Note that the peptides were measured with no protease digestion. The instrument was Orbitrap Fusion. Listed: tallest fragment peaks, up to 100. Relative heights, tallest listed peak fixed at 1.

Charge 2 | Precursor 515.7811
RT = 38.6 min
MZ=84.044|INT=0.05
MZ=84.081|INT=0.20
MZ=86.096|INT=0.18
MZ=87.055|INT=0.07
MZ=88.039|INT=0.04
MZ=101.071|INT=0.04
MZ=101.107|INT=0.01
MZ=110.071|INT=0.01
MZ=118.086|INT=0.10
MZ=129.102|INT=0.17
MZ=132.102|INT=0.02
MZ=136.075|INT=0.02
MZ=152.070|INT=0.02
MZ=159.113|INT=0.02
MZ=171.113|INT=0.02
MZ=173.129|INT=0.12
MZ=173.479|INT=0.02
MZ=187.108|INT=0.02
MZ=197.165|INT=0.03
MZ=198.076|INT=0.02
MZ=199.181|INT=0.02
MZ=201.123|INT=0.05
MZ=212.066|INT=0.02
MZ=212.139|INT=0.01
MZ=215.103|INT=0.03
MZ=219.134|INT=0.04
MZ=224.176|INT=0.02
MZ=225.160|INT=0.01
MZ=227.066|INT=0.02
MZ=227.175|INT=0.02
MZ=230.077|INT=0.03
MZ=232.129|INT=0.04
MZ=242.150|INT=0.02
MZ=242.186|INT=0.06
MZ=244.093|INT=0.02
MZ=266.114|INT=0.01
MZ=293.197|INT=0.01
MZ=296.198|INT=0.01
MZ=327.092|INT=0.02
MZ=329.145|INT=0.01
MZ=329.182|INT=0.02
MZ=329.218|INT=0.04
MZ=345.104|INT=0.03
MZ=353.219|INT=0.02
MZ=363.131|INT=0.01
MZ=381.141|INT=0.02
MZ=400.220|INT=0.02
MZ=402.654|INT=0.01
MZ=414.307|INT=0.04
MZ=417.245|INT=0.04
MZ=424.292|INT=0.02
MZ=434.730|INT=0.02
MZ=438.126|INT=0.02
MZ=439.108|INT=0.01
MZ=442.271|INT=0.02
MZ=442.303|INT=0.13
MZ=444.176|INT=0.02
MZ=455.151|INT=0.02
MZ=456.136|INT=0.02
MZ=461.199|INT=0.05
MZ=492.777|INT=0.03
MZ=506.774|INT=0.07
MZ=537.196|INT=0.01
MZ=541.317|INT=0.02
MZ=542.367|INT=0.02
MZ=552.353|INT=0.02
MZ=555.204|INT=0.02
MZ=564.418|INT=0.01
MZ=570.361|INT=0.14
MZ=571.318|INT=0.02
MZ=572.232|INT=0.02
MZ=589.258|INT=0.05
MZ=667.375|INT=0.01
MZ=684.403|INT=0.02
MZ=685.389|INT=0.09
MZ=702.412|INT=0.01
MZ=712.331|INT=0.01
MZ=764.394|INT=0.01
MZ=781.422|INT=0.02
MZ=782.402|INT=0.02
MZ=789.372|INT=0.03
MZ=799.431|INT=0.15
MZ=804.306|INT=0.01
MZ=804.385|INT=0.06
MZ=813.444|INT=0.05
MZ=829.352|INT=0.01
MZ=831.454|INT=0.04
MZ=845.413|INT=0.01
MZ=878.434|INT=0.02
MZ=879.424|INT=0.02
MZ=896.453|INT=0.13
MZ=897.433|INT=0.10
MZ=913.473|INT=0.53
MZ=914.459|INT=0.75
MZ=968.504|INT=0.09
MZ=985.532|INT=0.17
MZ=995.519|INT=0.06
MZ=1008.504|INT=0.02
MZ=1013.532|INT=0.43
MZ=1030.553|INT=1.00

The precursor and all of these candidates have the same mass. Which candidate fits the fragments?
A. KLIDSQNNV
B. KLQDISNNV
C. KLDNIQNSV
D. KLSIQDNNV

The answer is D, KLSIQDNNV.

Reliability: confident, 99%
Peak labels:
118.086 → y1
232.129 → y2
461.199 → y4
589.258 → y5
789.372 → y7
242.186 → b2
329.218 → b3
442.303 → b4
570.361 → b5
685.389 → b6
799.431 → b7
400.220 → b7++
913.473 → b8
215.103 → y2-NH3
329.145 → y3-NH3
444.176 → y4-NH3
572.232 → y5-NH3
224.176 → b2-H2O
225.160 → b2-NH3
424.292 → b4-H2O
552.353 → b5-H2O
667.375 → b6-H2O
781.422 → b7-H2O
782.402 → b7-NH3
896.453 → b8-NH3
101.107 → a1
414.307 → a4
542.367 → a5
506.774 → p-H2O++
1030.553 → p
329.182 → int. SIQ
84.044 → Q-NH3 immonium
84.081 → K-NH3 immonium
86.096 → L/I immonium
87.055 → N immonium
88.039 → D immonium
101.071 → Q immonium
Likely interfering peptide: SLNKQIETV/2 at m/z 516.29, with b2 201.123, y2 219.134, b5 571.318, b6 684.403, b7 813.444, y7 831.454